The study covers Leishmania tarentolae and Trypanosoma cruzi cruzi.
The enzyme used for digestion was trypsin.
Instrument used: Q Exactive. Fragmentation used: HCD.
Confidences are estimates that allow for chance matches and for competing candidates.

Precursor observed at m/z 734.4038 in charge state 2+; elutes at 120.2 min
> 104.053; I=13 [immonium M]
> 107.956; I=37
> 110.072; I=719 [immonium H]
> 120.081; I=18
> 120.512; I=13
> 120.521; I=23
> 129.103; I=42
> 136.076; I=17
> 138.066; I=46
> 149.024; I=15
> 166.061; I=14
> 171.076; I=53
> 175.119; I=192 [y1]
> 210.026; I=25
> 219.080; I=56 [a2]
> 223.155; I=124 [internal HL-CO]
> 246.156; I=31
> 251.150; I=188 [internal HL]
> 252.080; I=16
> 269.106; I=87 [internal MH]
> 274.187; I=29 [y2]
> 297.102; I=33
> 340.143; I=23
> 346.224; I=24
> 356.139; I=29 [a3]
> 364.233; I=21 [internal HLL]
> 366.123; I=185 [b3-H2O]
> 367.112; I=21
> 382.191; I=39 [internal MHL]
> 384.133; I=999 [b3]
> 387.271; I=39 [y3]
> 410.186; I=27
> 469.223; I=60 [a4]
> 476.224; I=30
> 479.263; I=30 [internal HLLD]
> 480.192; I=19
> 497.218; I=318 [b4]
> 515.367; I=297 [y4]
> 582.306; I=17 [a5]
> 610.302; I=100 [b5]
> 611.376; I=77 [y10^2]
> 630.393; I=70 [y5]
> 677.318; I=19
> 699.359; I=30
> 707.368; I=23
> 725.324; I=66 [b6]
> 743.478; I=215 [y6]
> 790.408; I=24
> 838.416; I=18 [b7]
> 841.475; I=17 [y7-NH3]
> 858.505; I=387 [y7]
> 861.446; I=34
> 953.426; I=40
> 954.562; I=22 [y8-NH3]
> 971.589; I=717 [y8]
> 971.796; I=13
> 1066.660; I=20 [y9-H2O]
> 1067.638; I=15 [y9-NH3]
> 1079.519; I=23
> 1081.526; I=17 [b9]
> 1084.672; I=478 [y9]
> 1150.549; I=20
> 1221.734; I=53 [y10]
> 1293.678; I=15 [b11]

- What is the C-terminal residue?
  R, that is, arginine.

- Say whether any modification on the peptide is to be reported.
  The answer is no.

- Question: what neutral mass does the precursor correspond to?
  The neutral mass is 1466.793 Da, from (m/z − 1.00728) × 2.

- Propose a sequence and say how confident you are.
  DMHLLDIDKLVR (confidence 0.85); DMHILDIDKLVR (confidence 0.10)
The sequence fits with Ile and with Leu.

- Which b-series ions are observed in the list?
  b3, b4, b5, b6, b7, b9 and b11.